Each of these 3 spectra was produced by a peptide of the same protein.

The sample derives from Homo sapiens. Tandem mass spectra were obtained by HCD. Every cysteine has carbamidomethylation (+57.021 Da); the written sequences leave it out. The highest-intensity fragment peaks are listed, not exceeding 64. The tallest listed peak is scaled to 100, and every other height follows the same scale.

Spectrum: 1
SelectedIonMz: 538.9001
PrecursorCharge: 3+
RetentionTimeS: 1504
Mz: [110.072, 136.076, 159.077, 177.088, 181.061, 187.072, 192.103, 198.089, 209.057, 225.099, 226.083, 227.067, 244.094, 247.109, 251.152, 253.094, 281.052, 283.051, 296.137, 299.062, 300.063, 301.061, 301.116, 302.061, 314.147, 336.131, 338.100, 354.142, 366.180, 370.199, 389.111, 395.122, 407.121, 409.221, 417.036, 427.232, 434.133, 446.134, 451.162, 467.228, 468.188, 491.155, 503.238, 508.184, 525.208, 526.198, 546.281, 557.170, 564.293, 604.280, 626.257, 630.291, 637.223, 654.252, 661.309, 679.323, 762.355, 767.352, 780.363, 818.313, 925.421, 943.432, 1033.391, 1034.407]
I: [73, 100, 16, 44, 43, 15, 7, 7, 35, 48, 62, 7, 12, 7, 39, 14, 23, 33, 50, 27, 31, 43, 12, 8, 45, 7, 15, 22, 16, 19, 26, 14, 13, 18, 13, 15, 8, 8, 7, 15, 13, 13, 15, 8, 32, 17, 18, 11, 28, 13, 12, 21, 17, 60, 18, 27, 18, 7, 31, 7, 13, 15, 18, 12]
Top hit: QNENGEYTDHLHSA
Probability: 99%
Peak assignments: 110.072 is imm(H); 136.076 is imm(Y); 159.077 is y2-18; 177.088 is y2; 187.072 is internal-GE; 225.099 is b2-18; 226.083 is b2-17; 244.094 is internal-NE; 251.152 is internal-HL; 253.094 is internal-DH; 296.137 is y3-18; 301.116 is internal-ENG; 314.147 is y3; 354.142 is b3-18; 366.180 is internal-DHL; 409.221 is y4-18; 427.232 is y4; 467.228 is internal-TDHL; 468.188 is b4-18; 503.238 is internal-DHLH; 525.208 is b5-18; 526.198 is b5-17; 546.281 is y5-18; 564.293 is y5; 654.252 is b6-18; 661.309 is y6-18; 679.323 is y6; 762.355 is y7-18; 780.363 is y7; 925.421 is y8-18; 943.432 is y8; 1033.391 is b9-18

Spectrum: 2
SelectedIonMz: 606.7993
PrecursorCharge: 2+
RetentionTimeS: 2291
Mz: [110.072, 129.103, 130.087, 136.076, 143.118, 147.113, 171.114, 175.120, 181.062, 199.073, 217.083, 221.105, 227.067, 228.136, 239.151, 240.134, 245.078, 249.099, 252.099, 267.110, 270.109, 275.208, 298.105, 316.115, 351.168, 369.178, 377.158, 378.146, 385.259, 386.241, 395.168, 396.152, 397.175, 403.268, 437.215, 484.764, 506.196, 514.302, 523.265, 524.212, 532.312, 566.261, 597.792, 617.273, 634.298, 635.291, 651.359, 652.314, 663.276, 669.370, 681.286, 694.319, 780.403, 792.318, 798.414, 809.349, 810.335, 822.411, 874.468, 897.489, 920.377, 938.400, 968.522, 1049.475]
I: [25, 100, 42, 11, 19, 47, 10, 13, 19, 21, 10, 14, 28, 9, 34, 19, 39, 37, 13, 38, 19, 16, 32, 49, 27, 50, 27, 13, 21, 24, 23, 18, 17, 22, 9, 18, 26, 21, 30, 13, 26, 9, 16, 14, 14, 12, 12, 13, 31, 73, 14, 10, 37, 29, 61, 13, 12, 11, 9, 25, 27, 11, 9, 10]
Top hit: EDAVEHEQKK
Probability: 99%
Peak assignments: 110.072 is imm(H); 129.103 is y1-18; 130.087 is y1-17; 143.118 is internal-AV-28; 147.113 is y1; 171.114 is internal-AV; 217.083 is a2; 227.067 is b2-18; 245.078 is b2; 249.099 is internal-EH-18; 267.110 is internal-EH; 275.208 is y2; 298.105 is b3-18; 316.115 is b3; 377.158 is internal-HEQ-18; 385.259 is y3-18; 386.241 is y3-17; 395.168 is internal-HEQ; 396.152 is internal-EHE; 397.175 is b4-18; 403.268 is y3; 437.215 is internal-AVEH; 484.764 is y8^2+; 514.302 is y4-18; 523.265 is internal-HEQK; 524.212 is internal-EHEQ; 532.312 is y4; 597.792 is prec-18^2+; 651.359 is y5-18; 663.276 is b6-18; 669.370 is y5; 681.286 is b6; 780.403 is y6-18; 792.318 is b7-18; 798.414 is y6; 810.335 is b7; 897.489 is y7; 920.377 is b8-18; 968.522 is y8

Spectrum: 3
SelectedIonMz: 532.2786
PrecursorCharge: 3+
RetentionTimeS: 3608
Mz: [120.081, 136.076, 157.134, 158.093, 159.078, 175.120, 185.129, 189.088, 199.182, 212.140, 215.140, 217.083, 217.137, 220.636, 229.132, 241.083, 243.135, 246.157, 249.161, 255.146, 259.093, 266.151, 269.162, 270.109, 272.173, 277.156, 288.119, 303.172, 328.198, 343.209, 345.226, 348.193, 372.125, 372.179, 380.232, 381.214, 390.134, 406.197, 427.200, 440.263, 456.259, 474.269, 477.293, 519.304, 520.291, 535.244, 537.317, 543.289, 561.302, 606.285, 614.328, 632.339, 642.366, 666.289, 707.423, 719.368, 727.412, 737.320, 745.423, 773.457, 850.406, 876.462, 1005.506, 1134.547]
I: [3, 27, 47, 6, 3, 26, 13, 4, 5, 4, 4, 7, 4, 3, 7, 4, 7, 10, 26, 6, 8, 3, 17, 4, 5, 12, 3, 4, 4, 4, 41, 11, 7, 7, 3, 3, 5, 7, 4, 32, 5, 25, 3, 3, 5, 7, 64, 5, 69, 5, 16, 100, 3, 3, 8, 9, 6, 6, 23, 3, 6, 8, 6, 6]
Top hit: AIYLEEMIASEVAR
Probability: 99%
Peak assignments: 136.076 is imm(Y); 157.134 is a2; 158.093 is y1-17; 159.078 is internal-AS; 175.120 is y1; 185.129 is b2; 189.088 is internal-SE-28; 215.140 is internal-LE-28; 217.083 is internal-SE; 229.132 is y2-17; 241.083 is internal-EE-18; 243.135 is internal-LE; 246.157 is y2; 249.161 is internal-IY-28; 259.093 is internal-EE; 270.109 is internal-ASE-18; 277.156 is internal-IY; 288.119 is internal-ASE; 328.198 is y3-17; 345.226 is y3; 348.193 is b3; 372.125 is internal-EEM-18; 372.179 is internal-LEE; 390.134 is internal-EEM; 406.197 is internal-YLE; 456.259 is y4-18; 474.269 is y4; 535.244 is internal-YLEE; 543.289 is y5-18; 561.302 is y5; 614.328 is y6-18; 632.339 is y6; 719.368 is b6; 727.412 is y7-18; 745.423 is y7; 850.406 is b7; 876.462 is y8; 1005.506 is y9; 1134.547 is y10

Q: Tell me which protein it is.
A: Upstream-binding protein 1 (UBP1, Q9NZI7).

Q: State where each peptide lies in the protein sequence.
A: QNENGEYTDHLHSA (215-228), EDAVEHEQKK (281-290), AIYLEEMIASEVAR (467-480).

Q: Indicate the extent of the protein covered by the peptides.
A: Out of 540 residues, 38; that is 7%.